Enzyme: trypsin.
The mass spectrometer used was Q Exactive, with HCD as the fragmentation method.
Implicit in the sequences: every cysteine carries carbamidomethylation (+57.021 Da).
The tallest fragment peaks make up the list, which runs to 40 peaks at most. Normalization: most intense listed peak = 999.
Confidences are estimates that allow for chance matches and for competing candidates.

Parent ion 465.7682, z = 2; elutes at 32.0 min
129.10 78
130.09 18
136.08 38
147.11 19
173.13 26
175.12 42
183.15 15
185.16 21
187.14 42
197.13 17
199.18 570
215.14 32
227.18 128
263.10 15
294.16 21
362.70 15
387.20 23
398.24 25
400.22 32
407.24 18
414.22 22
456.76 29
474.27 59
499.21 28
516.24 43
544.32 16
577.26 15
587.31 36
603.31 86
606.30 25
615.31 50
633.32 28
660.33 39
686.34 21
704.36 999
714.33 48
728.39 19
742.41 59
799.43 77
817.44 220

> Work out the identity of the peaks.
474.27 y4, 603.31 y5 +E, 704.36 y6 +T, 817.44 y7 +L, 227.18 b2 +LL, 742.41 b6, 686.34 y6-H2O, 799.43 y7-H2O, 400.22 y7-H2O²⁺, 362.70 b6-H2O²⁺, 199.18 a2, 456.76 precursor-H2O²⁺, 187.14 int. LT-CO, 197.13 int. LT-H2O, 215.14 int. LT, 387.20 int. TER, 516.24 int. TERE

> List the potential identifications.
LLTEREVA, 99%

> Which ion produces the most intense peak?
m/z 704.36 is due to y6, that is, the last 6 residues (TEREVA), charge 1+.

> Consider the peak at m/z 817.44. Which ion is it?
The annotation at m/z 817.44 is y7, which stands for the last 7 residues (LTEREVA), charge 1+.